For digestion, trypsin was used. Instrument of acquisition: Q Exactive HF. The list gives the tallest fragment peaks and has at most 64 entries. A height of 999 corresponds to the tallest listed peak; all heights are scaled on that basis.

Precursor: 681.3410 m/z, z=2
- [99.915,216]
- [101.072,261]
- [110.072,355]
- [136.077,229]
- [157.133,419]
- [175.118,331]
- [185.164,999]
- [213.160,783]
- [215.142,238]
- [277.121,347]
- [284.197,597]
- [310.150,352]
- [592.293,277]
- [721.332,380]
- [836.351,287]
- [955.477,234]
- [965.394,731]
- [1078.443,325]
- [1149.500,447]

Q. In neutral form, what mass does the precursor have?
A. Taking the proton mass 1.00728 off the m/z and then multiplying by 2 gives 1360.667 Da.

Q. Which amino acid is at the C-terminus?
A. The residue is arginine (R).

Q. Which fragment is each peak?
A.
101.072: Imm-Q
175.118: y1
185.164: a2
213.160: b2
284.197: b3
592.293: y5
721.332: y6
836.351: y7
965.394: y8
1149.500: y10

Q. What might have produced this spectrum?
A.
- IVAIEDETGQMR: 0.99

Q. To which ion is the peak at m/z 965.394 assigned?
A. m/z 965.394 is due to y8, that is, the last 8 residues (EDETGQMR), charge 1+.

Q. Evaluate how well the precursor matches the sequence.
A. The expected m/z is 681.3401, making the error +1.3 ppm.